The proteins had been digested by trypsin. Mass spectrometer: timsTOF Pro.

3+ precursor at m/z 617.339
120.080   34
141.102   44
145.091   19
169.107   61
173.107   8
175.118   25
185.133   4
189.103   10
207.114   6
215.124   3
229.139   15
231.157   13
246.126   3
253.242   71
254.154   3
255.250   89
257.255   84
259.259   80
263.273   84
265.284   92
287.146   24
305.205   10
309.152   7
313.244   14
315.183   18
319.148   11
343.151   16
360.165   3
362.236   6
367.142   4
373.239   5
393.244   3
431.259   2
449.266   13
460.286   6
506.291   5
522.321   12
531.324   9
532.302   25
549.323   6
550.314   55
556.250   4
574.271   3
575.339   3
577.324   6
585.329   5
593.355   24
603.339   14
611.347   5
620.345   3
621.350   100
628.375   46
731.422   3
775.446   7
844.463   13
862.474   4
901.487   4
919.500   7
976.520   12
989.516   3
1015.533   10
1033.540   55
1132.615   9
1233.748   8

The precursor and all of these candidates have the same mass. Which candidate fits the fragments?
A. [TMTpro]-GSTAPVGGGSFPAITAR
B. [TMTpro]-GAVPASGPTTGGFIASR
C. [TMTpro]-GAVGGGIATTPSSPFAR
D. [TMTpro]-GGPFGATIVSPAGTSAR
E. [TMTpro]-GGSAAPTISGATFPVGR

Option A, [TMTpro]-GSTAPVGGGSFPAITAR.

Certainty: very high, 99%
Peaks accounted for: imm(F) 120.08, y1 175.12, b1 362.24, b2-H2O 431.26, b2 449.27, y4 460.29, a3 522.32, y5 531.32, b3-H2O 532.30, b3 550.31, a4 593.36, b4-H2O 603.34, b4 621.35, y6 628.38, y7 775.45, y8-H2O 844.46, y8 862.47, y9-H2O 901.49, y9 919.50, y10 976.52, y11-H2O 1015.53, y11 1033.54, y12 1132.62